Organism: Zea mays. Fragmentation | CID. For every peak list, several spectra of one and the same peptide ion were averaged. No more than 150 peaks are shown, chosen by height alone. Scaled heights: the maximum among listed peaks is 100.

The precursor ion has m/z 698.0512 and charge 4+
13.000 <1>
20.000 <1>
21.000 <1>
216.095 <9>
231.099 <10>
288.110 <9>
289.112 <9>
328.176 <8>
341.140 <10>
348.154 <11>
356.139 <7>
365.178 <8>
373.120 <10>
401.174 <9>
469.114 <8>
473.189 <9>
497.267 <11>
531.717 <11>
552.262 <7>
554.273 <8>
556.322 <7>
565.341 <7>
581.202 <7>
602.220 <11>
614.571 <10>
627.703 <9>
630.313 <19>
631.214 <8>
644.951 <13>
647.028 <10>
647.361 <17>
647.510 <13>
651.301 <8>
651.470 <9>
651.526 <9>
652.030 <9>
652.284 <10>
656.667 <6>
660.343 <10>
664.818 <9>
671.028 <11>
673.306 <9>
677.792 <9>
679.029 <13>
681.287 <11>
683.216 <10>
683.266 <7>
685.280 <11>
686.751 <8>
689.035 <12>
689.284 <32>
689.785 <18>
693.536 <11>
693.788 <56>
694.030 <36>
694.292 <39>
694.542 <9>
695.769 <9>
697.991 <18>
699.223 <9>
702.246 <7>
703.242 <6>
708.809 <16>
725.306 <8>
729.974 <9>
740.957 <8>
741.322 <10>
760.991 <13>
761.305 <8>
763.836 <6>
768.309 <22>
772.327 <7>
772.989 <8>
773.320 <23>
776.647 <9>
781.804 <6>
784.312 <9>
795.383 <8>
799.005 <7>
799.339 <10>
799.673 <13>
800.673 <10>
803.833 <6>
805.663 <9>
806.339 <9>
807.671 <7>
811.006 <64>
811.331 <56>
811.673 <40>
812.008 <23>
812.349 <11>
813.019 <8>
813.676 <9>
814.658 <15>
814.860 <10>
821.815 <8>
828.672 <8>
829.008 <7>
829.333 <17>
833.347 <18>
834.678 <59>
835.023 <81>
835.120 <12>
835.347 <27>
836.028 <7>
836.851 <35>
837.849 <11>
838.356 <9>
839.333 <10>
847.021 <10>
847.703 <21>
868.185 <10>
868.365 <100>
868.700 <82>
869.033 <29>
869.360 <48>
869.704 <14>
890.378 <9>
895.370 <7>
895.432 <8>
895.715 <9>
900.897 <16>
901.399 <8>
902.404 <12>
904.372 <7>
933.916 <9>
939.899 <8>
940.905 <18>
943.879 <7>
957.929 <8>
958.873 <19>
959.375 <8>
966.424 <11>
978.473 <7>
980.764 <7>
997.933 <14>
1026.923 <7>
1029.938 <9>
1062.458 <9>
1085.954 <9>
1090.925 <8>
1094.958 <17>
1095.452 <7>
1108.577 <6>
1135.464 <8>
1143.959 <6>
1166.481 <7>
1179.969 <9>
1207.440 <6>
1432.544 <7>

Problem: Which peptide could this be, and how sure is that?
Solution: DATANEEEEKEEDKEM(ox)TLEEFEK 0.99

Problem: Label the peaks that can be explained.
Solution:
* 288.110 = b_3
* 341.140 = b_4-H2O
* 473.189 = b_5
* 552.262 = y_4
* 602.220 = b_6
* 651.526 = y_21++++
* 681.287 = y_5
* 693.536 = parent-H2O++++
* 693.788 = parent-NH3++++
* 694.030 = parent-NH3++++ 13C
* 694.292 = parent-NH3++++ 13C2
* 694.542 = parent-NH3++++ 13C3
* 729.974 = y_17+++
* 772.327 = y_12++
* 772.989 = y_18+++
* 811.006 = y_19+++
* 811.331 = y_19+++ 13C
* 811.673 = y_19+++ 13C2
* 812.008 = y_19+++ 13C3
* 834.678 = y_20+++
* 835.023 = y_20+++ 13C
* 835.347 = y_20+++ 13C2
* 836.851 = y_13++
* 868.365 = y_21+++
* 868.700 = y_21+++ 13C
* 869.033 = y_21+++ 13C2
* 869.360 = y_21+++ 13C3
* 895.432 = y_7
* 900.897 = y_14++
* 901.399 = y_14++ 13C
* 978.473 = y_8-CH4SO
* 997.933 = y_16-CH4SO++
* 1029.938 = y_16++
* 1085.954 = y_17-NH3++